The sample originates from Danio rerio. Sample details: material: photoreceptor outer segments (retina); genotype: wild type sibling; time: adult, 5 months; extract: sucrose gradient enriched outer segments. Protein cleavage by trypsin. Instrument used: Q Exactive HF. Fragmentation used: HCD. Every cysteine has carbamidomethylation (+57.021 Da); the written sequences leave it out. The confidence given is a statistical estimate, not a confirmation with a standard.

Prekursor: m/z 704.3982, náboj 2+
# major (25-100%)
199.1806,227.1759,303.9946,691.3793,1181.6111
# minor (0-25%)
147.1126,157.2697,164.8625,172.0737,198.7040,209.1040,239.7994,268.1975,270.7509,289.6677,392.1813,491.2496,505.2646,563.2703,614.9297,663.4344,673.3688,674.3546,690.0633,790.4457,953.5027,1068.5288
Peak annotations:
| m/z | ion |
|---|---|
| 147.1126 | y1 +K |
| 691.3793 | y6 |
| 790.4457 | y7 +V |
| 953.5027 | y8 +Y |
| 1068.5288 | y9 +D |
| 1181.6111 | y10 +L |
| 227.1759 | b2 +LI |
| 674.3546 | y6-NH3 |
| 199.1806 | a2 |
| 392.1813 | int LDY |
| 491.2496 | int LDYV |
| 505.2646 | int ILDY |
Sequence: LILDYVPYINGK (99%)
Molecular formula: C68H106N14O18
Monoisotopic mass: 1406.7810 Da
Precursor mass error: +0.6 ppm
Backbone bonds with an ion: 6 of 11
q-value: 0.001
Precursor neutral mass: 1406.782 Da